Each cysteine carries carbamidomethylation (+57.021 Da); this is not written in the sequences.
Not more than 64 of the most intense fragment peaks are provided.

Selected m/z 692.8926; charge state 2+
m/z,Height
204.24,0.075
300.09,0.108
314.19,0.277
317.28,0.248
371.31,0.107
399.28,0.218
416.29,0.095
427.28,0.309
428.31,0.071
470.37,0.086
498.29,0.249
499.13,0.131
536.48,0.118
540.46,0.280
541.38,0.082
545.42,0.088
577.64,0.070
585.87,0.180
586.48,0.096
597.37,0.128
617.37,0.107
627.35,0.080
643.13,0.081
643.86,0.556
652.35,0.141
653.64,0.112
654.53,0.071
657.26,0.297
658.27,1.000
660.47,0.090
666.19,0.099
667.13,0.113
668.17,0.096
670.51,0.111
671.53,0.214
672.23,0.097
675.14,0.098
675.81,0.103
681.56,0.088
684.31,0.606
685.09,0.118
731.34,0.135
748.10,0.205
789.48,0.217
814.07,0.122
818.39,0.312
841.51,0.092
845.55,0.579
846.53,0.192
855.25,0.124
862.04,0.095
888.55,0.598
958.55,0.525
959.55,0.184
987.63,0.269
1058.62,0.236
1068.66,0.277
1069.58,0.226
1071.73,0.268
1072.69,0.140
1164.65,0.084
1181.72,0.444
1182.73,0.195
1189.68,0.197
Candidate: DVVIINNSNVLGK
How sure: 0.99
Modified residues: none; Elemental formula: C60H105N17O20; Error: -1.1 ppm; Backbone bonds with an ion: 9 of 12; From protein: Bifunctional protein FolD (folD, A0AAC9QSF5); Protein's organism: Eubacterium limosum; Observed mass: 1383.771 Da
Fragment annotation:
204.24 → y2
314.19 → b3
317.28 → y3
399.28 → a4 or y4-NH3
416.29 → y4
427.28 → b4
428.31 → b4 isotope
536.48 → y10++
540.46 → b5
541.38 → b5 isotope
585.87 → y11++
617.37 → y6
684.31 → prec-H2O++
731.34 → y7
845.55 → y8
846.53 → y8 isotope
958.55 → y9
959.55 → y9 isotope
1068.66 → b10
1069.58 → b10 isotope
1071.73 → y10
1072.69 → y10 isotope
1164.65 → b11-NH3
1181.72 → b11
1182.73 → b11 isotope

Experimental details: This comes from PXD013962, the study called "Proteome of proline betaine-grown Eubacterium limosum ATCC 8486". Taxonomy: Eubacterium limosum. The study asks which enzymes let the human gut acetogen Eubacterium limosum demethylate proline betaine to N-methyl proline. Cells grown on defined medium with proline betaine were profiled by proteomics, and the proteomes were compared with lactate-grown cells to find the proline betaine:tetrahydrofolate methyltransferase system. Anaerobic cultures harvested at OD600 0.45; cryogrinding, RIPA and urea/thiourea lysis, TCA precipitation, trypsin digestion; 2D LC (high-pH C18, 8 fractions, then low-pH C18) on Orbitrap Fusion with CID/ETD ion-trap MS2. Digested with trypsin. Source instrument: Orbitrap Fusion. Fragment m/z values are accurate only to about 0.5.